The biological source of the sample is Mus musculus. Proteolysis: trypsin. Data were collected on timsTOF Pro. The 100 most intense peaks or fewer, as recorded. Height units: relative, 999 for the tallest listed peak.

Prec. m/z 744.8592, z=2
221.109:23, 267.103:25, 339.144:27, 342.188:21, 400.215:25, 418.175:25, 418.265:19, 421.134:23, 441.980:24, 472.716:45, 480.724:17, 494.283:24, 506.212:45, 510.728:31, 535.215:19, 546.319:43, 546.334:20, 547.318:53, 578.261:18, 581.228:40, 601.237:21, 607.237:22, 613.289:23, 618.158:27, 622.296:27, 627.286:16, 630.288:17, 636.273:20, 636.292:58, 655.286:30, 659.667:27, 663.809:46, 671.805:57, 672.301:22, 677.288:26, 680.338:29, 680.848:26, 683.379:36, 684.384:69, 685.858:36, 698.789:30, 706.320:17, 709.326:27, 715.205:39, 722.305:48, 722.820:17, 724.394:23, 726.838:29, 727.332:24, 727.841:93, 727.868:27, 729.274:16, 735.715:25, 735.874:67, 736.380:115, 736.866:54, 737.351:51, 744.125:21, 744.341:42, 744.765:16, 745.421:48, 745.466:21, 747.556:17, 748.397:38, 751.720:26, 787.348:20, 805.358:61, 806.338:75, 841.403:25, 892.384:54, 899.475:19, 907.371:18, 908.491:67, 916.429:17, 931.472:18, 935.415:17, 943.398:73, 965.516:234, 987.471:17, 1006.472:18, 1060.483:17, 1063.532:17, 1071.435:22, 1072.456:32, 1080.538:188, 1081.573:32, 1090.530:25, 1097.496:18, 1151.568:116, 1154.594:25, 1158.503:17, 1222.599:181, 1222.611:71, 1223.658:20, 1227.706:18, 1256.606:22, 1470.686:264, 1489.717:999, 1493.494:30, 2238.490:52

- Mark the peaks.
  418.265 = y(4), 546.319 = y(5) +Q, 683.379 = y(6) +H, 908.491 = y(8) +PQ, 965.516 = y(9) +G, 1080.538 = y(10) +D, 1151.568 = y(11) +A, 1222.611 = y(12) +A, 680.338 = y(13)^2+ +H, 267.103 = b(2) +EH, 581.228 = b(6), 806.338 = b(8) +PQ, 943.398 = b(9) +H, 1158.503 = b(11) +QS, 636.292 = b(12)^2+ +L, 671.805 = b(13)^2+ +A, 627.286 = b(12)-18^2+, 400.215 = int. QSLA, 578.261 = int. PQHQS, 672.301 = b(13)^2+ isotope

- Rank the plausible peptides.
  EHAADGPQHQSLAK
Assignment confidence: 99%

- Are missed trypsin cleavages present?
  None.

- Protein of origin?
  A-kinase anchor protein 12 (Akap12, Q9WTQ5), residues 1619 to 1632.